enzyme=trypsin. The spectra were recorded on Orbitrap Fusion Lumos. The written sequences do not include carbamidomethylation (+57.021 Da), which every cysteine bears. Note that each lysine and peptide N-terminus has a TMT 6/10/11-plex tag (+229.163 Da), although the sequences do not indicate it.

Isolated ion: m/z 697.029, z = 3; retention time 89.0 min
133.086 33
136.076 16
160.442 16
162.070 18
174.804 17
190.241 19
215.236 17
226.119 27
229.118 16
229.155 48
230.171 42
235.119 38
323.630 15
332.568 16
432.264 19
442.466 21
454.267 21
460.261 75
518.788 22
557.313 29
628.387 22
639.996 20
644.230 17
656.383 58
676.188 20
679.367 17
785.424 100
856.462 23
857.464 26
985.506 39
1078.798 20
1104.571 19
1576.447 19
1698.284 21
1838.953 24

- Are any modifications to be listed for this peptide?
  Nope.

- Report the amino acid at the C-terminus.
  Leucine or isoleucine [L/I].

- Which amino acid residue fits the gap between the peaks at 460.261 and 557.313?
  Taking the difference yields 97.052, in agreement with proline (P), residue mass 97.053.

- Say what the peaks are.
  229.155 y2; 454.267 y4; 1104.571 y10; 460.261 b2; 557.313 b3; 656.383 b4; 785.424 b5; 856.462 b6; 985.506 b7; 432.264 a2; 628.387 a4; 226.119 internal PQ; 229.118 internal VE; 235.119 internal PH; 230.171 whole tag

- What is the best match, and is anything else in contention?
  TEPVEAEVESTPHPQPL - 99%

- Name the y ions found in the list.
  y2, y4 and y10.